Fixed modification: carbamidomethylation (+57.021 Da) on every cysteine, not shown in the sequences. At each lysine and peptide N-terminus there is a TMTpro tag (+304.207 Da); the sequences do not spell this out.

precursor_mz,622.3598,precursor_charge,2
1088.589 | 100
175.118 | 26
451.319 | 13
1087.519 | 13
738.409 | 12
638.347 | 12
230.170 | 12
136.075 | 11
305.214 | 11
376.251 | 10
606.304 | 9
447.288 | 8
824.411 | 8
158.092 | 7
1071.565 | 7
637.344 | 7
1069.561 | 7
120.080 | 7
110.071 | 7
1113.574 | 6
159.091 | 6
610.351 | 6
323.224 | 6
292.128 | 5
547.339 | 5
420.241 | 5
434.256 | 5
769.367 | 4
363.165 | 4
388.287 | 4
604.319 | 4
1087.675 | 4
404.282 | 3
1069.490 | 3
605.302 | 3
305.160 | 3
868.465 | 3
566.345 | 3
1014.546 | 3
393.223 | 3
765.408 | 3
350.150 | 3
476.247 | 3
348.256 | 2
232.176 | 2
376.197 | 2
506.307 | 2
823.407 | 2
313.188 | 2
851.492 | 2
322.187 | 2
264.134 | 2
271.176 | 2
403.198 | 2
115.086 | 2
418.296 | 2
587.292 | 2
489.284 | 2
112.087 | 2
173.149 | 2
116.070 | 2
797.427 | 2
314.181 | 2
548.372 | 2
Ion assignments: {"175.12": "y1 +R", "322.19": "y2 +F", "393.22": "y3 +A", "506.31": "y4 +L", "797.43": "y6 +YQ", "868.47": "y7 +A", "376.25": "b1 +A", "447.29": "b2 +A", "610.35": "b3 +Y", "738.41": "b4 +Q", "851.49": "b5 +L", "158.09": "y1-NH3", "305.16": "y2-NH3", "376.20": "y3-NH3", "489.28": "y4-NH3", "348.26": "a1", "313.19": "int. QLA", "363.17": "int. AYQ", "476.25": "int. AYQL", "112.09": "imm R-NH3", "120.08": "imm F", "136.08": "imm Y", "305.21": "tag ion"}
What it could be:
1. AAYQLAFR (confidence 0.99)
Mods: only the fixed ones | Elemental formula: C52[13C]7H91N13[15N]2O14 | Share of listed intensity explained: 31% | Bonds covered: 7 of 7 | Organism: Mus musculus | Specificity: one end was not made by the enzyme | Stretches of unproven order: none

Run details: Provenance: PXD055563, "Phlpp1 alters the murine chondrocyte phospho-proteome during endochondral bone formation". Source organism: Mus musculus. The sample: material: chondrocytes; extract: total protein (unenriched); fraction: 11. Enzyme: trypsin. What were the spectra measured on? Orbitrap Fusion Lumos.